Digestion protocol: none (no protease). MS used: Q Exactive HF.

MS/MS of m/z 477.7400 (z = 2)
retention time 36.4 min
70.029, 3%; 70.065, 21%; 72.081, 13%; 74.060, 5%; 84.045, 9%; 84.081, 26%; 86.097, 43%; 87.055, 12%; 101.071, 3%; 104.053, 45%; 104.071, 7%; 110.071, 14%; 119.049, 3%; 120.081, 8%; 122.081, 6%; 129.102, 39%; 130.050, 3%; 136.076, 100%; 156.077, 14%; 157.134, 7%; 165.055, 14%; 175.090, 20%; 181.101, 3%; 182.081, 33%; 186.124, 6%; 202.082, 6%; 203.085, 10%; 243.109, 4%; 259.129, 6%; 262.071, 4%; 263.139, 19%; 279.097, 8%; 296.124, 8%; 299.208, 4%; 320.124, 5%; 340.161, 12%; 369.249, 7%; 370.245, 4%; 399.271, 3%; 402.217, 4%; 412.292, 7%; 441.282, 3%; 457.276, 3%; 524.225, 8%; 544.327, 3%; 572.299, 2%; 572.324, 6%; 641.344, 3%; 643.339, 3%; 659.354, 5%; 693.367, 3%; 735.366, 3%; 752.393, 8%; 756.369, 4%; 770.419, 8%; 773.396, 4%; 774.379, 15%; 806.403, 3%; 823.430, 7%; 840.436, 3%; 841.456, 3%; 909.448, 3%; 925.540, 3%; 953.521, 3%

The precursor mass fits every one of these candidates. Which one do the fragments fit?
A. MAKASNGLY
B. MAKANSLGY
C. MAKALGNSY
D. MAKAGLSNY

Candidate D, MAKAGLSNY.

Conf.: 0.99
Explained peaks: 182.081 is y1; 296.124 is y2; 752.393 is y7; 823.430 is y8; 203.085 is b2; 402.217 is b4; 572.324 is b6; 659.354 is b7; 773.396 is b8; 279.097 is y2-NH3; 735.366 is y7-NH3; 806.403 is y8-NH3; 641.344 is b7-H2O; 756.369 is b8-NH3; 175.090 is a2; 544.327 is a6; 202.082 is int SN; 370.245 is int KAGL; 84.081 is immonium K-NH3; 86.097 is immonium L/I; 87.055 is immonium N; 104.053 is immonium M; 136.076 is immonium Y